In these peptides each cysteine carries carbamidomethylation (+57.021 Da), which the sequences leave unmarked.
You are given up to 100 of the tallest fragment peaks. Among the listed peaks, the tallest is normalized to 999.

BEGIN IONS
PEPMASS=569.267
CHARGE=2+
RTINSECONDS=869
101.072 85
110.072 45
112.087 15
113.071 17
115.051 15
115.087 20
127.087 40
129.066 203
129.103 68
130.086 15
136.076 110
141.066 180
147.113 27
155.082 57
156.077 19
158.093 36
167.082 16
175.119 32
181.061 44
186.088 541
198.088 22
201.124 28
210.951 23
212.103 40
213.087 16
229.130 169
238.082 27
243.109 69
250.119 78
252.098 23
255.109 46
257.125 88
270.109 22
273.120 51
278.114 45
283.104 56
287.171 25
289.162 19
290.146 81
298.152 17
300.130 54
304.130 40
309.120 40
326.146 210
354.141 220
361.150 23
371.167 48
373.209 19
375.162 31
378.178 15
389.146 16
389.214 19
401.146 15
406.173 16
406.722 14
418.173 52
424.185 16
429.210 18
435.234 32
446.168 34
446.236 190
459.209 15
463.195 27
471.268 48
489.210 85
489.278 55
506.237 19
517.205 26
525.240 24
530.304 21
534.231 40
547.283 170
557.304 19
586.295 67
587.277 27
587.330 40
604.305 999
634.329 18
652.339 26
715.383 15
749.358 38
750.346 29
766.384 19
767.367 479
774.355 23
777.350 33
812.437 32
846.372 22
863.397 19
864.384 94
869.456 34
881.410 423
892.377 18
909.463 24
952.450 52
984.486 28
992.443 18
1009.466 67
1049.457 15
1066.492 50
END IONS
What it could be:
1) AGGANYGTGVRD (almost certain)
PTMs: none; Chemical formula: C46H72N16O18; Theoretical neutral mass: 1136.5210 Da; Share of listed intensity explained: 70%; Backbone bonds with an ion: 10 of 11; Precursor neutral mass: 1136.519 Da; Order taken from the database: R11-D12
Explained peaks:
290.146 y2
389.214 y3
446.236 y4
547.283 y5
604.305 y6
767.367 y7
881.410 y8
952.450 y9
1009.466 y10
1066.492 y11
129.066 b2
186.088 b3
257.125 b4
371.167 b5
534.231 b6
273.120 y2-NH3
429.210 y4-NH3
586.295 y6-H2O
587.277 y6-NH3
749.358 y7-H2O
750.346 y7-NH3
863.397 y8-H2O
864.384 y8-NH3
992.443 y10-NH3
1049.457 y11-NH3
525.240 y11-NH3 2+
354.141 b5-NH3
517.205 b6-NH3
101.072 a2
158.093 a3
229.130 a4
506.237 a6
115.051 internal GG
243.109 internal GAN
250.119 internal NY-CO
278.114 internal NY
300.130 internal GGAN
406.173 internal GANY
112.087 imm. R-NH3
136.076 imm. Y

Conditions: Digested with trypsin. Run on Q Exactive HF.